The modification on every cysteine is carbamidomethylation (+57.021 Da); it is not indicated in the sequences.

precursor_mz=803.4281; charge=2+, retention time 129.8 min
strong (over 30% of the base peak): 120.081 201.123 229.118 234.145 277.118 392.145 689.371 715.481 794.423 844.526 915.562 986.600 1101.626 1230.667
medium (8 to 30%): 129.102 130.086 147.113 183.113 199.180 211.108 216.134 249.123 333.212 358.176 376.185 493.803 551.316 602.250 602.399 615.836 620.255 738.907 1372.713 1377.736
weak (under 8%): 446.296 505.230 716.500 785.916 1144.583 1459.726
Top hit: EVFEDAAEIRLVSK (confidence 0.99)
Modifications: none; Monoisotopic mass: 1604.8410 Da; Error: +0.4 ppm; Share of listed intensity explained: 95%; Backbone bonds with an ion: 13 of 13; From protein: Nucleolin (NCL, P19338); Location: 411-424; Order not fixed by the main ion series: none
Assigned peaks:
120.08 imm F
129.10 y1-H2O
130.09 y1-NH3
147.11 y1
201.12 a2
211.11 b2-H2O
216.13 y2-H2O
229.12 b2
234.15 y2
249.12 internal-FE-CO
277.12 internal-FE
333.21 y3
358.18 b3-H2O
376.19 b3
392.15 internal-FED
446.30 y4
493.80 y9 2+
505.23 b4
551.32 y10 2+
602.25 b5-H2O
602.40 y5
615.84 y11 2+
620.26 b5
689.37 y12 2+
715.48 y6
738.91 y13 2+
794.42 precursor-H2O 2+
844.53 y7
915.56 y8
986.60 y9
1101.63 y10
1230.67 y11
1372.71 b12
1377.74 y12

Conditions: The biological material was derived from Homo sapiens. Sample details: material: colorectal tissue, microdissected cells (FFPE); clinical group: adenoma. The peptides result from digestion with trypsin. Precursor fragmentation: HCD.